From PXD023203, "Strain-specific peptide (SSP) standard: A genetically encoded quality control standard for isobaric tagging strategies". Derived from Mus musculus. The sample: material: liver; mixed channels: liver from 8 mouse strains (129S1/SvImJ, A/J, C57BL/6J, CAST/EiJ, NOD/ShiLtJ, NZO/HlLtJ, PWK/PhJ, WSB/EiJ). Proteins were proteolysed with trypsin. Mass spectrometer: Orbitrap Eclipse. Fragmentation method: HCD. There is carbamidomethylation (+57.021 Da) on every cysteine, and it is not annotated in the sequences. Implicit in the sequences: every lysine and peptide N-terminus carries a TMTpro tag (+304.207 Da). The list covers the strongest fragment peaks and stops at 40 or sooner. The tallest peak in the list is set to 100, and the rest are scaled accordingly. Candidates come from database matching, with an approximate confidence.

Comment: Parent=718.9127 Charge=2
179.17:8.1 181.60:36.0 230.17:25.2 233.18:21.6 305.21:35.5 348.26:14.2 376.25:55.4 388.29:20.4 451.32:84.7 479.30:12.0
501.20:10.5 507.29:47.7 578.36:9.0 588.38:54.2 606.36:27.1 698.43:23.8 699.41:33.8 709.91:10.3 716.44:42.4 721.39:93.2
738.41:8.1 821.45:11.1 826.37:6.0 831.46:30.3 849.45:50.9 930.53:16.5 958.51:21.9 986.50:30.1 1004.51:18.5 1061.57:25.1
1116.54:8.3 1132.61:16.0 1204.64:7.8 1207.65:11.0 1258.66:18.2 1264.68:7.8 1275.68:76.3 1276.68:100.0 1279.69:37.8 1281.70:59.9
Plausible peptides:
  AMVDQHK	99%
Mods: only the fixed ones
Molecular formula: C50[13C]14H107N13[15N]4O17S
Error: +0.4 ppm
Marked peaks:
* 305.21 = cleaved tag
* 348.26 = a1
* 376.25 = b1
* 451.32 = y1
* 479.30 = a2
* 507.29 = b2
* 578.36 = a3
* 588.38 = y2
* 606.36 = b3
* 698.43 = y3-H2O
* 699.41 = y3-NH3
* 709.91 = precursor-H2O²⁺
* 716.44 = y3
* 721.39 = b4
* 821.45 = a5
* 831.46 = y4
* 849.45 = b5
* 930.53 = y5
* 958.51 = a6
* 986.50 = b6
* 1061.57 = y6